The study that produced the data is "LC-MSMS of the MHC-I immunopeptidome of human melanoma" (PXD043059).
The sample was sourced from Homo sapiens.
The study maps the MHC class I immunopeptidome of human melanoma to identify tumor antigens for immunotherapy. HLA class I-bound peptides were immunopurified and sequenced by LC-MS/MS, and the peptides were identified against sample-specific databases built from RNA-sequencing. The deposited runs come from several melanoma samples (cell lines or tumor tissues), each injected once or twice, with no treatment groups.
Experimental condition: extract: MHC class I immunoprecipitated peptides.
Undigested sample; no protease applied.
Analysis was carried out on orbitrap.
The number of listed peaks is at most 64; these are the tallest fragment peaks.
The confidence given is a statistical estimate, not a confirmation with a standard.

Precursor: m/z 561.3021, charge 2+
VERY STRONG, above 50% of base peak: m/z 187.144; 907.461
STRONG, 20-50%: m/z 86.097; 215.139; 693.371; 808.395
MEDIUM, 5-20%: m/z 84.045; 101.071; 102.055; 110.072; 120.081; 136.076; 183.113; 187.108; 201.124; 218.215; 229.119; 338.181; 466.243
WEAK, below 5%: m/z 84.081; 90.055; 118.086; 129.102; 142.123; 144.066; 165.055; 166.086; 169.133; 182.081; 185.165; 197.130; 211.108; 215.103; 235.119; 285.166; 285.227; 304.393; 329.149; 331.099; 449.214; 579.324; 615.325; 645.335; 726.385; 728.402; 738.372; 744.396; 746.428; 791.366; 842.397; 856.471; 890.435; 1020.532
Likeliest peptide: TLVDNIQRY
ID confidence: 99%
Modifications: none
Calculated mass: 1120.5877 Da
Explained intensity: 76%
Bonds covered: 7 of 8
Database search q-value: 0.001
Protein match: Phosphatidylinositol 3,4,5-trisphosphate-dependent Rac exchanger 1 protein (PREX1, Q8TCU6)
Location: 1291-1299
Observed mass: 1120.590 Da
Ions assigned:
a2+: 187.144
y7+: 907.461
y6+: 808.395
b2+: 215.139
y5+: 693.371
immonium L/I: 86.097
immonium Q-NH3: 84.045
immonium Q: 101.071
immonium Y: 136.076
y3+: 466.243
int(VD-CO): 187.108
y2+: 338.181
y4+: 579.324
y3-NH3+: 449.214
b2-H2O+: 197.130
int(VD): 215.103
y1+: 182.081
y6-NH3+: 791.366
y7-NH3+: 890.435
int(QR): 285.166